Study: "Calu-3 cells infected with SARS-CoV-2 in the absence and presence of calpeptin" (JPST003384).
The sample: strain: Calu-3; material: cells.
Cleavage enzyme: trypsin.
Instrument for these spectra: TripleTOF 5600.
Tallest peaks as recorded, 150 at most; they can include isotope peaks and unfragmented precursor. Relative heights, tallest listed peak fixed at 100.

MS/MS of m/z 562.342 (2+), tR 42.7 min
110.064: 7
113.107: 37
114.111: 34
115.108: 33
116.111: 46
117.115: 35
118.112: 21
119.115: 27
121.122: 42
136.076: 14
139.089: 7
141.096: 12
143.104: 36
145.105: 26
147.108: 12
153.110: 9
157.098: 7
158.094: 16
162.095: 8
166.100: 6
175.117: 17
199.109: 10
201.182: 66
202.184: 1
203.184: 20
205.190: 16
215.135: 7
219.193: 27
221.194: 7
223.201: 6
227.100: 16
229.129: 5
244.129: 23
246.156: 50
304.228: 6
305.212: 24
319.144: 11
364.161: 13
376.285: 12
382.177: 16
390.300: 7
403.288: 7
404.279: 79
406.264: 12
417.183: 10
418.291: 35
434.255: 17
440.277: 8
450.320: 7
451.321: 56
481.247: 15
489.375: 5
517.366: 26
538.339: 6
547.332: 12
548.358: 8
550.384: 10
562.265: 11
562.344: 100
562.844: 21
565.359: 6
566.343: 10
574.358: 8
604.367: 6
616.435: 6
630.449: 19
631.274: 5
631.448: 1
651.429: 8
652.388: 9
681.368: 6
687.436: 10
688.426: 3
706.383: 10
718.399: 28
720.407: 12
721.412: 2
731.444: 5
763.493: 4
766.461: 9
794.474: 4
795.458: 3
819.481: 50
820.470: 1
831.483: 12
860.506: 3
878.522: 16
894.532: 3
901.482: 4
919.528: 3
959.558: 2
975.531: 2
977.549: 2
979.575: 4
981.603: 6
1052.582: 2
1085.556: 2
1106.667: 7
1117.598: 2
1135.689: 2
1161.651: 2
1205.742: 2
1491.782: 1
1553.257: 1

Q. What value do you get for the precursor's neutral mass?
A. In daltons, 1122.669, from (m/z − 1.00728) × 2.

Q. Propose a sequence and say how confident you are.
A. (+304.21)-LVVFDAR, 0.95

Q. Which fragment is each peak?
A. 246.156 (y2+) | 116.111 (tag reporter) | 121.122 (tag reporter) | 113.107 (tag reporter) | 117.115 (tag reporter) | 418.291 (b1+) | 114.111 (tag reporter) | 115.108 (tag reporter) | 119.115 (tag reporter) | 517.366 (b2+) | 305.212 (whole tag) | 118.112 (tag reporter) | 175.117 (y1+) | 158.094 (y1-NH3+) | 878.522 (b5+) | 706.383 (y6+) | 390.300 (a1+) | 616.435 (b3+) | 229.129 (y2-NH3+) | 489.375 (a2+) | 763.493 (b4+) | 860.506 (b5-H2O+)

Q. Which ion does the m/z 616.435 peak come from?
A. The signal at m/z 616.435 corresponds to b3+, namely the first 3 residues (LVV), charge 1+.

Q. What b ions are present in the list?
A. b1, b2, b3, b4 and b5.